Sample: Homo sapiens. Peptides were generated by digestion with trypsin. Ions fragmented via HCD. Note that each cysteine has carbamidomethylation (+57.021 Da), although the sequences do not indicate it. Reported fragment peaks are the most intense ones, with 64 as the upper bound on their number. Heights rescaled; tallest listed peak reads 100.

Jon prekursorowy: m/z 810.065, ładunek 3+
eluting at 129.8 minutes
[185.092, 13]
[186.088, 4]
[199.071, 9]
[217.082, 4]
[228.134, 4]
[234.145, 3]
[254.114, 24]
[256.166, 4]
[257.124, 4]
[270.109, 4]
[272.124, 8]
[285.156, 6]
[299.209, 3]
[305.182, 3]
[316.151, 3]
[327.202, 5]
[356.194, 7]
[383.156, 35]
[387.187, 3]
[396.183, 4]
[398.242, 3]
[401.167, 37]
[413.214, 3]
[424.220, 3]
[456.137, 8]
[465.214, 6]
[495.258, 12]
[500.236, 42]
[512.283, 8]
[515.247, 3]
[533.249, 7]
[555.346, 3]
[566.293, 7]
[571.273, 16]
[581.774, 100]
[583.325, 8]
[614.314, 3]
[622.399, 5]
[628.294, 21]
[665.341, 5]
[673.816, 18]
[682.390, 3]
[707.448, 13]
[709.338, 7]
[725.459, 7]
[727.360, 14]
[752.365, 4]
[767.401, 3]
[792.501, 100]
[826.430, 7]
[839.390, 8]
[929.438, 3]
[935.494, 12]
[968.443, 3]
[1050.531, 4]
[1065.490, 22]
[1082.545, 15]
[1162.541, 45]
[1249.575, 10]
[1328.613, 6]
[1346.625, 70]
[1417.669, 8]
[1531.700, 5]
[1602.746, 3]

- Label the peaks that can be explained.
  234.145 [y2 +SK], 305.182 [y3 +A], 465.214 [y4 +C], 752.365 [y7 +SSL], 839.390 [y8 +S], 968.443 [y9 +E], 1065.490 [y10 +P], 533.249 [y10++], 1162.541 [y11 +P], 581.774 [y11++], 1249.575 [y12 +S], 1346.625 [y13 +P], 673.816 [y13++], 1417.669 [y14 +A], 709.338 [y14++], 1531.700 [y15 +N], 1602.746 [y16 +A], 185.092 [b2 +[+42.0106]-AA], 272.124 [b3 +S], 401.167 [b4 +E], 500.236 [b5 +V], 571.273 [b6 +A], 628.294 [b7 +G], 727.360 [b8 +V], 826.430 [b9 +V], 1082.545 [b12 +ANA], 1328.613 [y13-H2O], 254.114 [b3-H2O], 383.156 [b4-H2O], 186.088 [AN internal], 199.071 [SE-H2O internal], 217.082 [SE internal], 228.134 [VAG internal], 256.166 [GVV internal], 257.124 [ANA internal], 285.156 [VAN internal], 316.151 [SEV internal], 327.202 [VAGV internal], 356.194 [VANA internal], 387.187 [ASEV internal]

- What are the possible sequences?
  [+42.0106]-AASEVAGVVANAPSPPESSSLCASK
How sure: confident

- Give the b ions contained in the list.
  b2, b3, b4, b5, b6, b7, b8, b9 and b12.

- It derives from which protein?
  RING finger protein 214 (RNF214, Q8ND24), residues 2 to 26.

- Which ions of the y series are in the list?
  y2, y3, y4, y7, y8, y9, y10, y11, y12, y13, y14, y15 and y16.

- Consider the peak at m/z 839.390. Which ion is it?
  Identity of m/z 839.390: y8 - the last 8 residues (SSSLCASK), charge 1+.